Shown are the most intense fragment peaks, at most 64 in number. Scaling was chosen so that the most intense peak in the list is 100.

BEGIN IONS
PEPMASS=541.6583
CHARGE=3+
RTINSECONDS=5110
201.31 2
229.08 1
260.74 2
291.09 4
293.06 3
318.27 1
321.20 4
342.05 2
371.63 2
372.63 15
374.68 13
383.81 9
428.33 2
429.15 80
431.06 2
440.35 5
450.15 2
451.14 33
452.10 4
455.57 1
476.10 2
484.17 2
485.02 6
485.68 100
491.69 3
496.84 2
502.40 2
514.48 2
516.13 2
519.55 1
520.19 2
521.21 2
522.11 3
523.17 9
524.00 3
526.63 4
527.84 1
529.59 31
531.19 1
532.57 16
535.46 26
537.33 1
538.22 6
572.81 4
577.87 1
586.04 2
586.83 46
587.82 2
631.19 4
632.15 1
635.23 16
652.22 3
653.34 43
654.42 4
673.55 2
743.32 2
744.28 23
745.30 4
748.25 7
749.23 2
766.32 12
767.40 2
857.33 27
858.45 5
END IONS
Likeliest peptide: [TMTpro]-PDNLLLDSK[TMTpro], 0.99
Mods: a TMTpro tag on the N-terminus and a TMTpro tag on K9
Molecular formula: C60[13C]14H125N13[15N]4O22
Theoretical neutral mass: 1621.9536 Da
Error: -0.3 ppm
Intensity explained: 77%
Source protein: Serine/threonine-protein kinase 38 (STK38, Q15208)
Location: 215-223
Taxon: Homo sapiens
Order taken from the database: P1-N3
Ions assigned: b4^2 (372.63) | y4-H2O^2 (374.68) | y4^2 (383.81) | b5^2 (429.15) | y5^2 (440.35) | y1 (451.14) | y1+i (452.10) | b6^2 (485.68) | y6^2 (496.84) | y2-H2O (520.19) | parent-H2O^3 (535.46) | y2 (538.22) | b8^2 (586.83) | b3 (631.19) | b3+i (632.15) | y3-H2O (635.23) | y3 (653.34) | y3+i (654.42) | b4 (744.28) | b4+i (745.30) | y4 (766.32) | y4+i (767.40) | b5 (857.33) | b5+i (858.45)

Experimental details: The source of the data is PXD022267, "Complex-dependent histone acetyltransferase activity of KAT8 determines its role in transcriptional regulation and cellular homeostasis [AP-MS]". organism=Homo sapiens. The sample: strain: THP-1; material: cells, anti-FLAG immunoprecipitate; treatment: anti-FLAG pull-down; mixed bait: parental, FLAG-KANSL2, FLAG-KANSL3, FLAG-KAT8. Peptides were produced with trypsin as the protease. Instrument: Orbitrap Fusion Lumos (fragmentation by CID). Fragments were measured at unit resolution, so match them within 0.5 m/z.